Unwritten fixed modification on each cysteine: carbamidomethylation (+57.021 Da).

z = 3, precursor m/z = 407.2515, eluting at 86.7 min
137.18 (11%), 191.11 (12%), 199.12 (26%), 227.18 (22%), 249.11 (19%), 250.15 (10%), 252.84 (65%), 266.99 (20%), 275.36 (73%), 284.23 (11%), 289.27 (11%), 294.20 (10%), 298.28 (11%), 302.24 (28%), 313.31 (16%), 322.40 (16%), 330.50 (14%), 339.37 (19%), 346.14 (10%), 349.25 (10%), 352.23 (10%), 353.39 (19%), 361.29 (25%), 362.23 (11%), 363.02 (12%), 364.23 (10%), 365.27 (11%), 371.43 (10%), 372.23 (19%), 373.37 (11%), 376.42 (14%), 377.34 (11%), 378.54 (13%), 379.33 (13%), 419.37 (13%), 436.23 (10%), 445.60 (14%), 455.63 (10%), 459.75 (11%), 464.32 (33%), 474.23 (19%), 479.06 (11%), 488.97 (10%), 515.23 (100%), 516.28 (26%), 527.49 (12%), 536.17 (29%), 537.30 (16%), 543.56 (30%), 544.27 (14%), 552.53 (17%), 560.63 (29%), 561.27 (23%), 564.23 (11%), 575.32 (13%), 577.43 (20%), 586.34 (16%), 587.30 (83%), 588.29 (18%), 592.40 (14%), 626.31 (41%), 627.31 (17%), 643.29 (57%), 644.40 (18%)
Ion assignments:
mz,ion
302.24,y2 +FK[+8.0142]
515.23,y4 +NV
643.29,y5 +Q
322.40,y5^2+
464.32,b4
577.43,b5 +L
289.27,b5^2+
353.39,b6^2+ +Q
459.75,b8^2+ +NV
284.23,y2-H2O
516.28,y4 M+1
644.40,y5 M+1
Proposed peptide: VK[+8.0142]DILQNVFK[+8.0142] (very high)
Modified residues: a heavy SILAC label on K2 and a heavy SILAC label on K10
Elemental formula: C44[13C]12H94N10[15N]4O15
Calculated mass: 1218.7307 Da
Bonds covered: 4 of 9
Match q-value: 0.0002
From protein: ATP-dependent DNA helicase Q1 (RECQL, P46063)
Protein positions: 79-88
Protein's organism: Homo sapiens
Neutral mass: 1218.733 Da
Residues the ladder does not order: V1-I4, N7-V8, F9-K10

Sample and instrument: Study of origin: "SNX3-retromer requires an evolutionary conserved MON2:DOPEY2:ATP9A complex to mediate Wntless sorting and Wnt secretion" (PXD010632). Material from Homo sapiens was analysed. Sample details: strain: RPE-1; material: cell lysate; extract: GFP nanotrap immunoprecipitation; silac channels: GFP (light), GFP-SNX3 (medium), GFP-SNX12 (heavy). Proteolytic enzyme: trypsin. Data were collected with CID fragmentation on LTQ Orbitrap Velos. Low-resolution MS/MS; allow 0.5 m/z on fragment masses.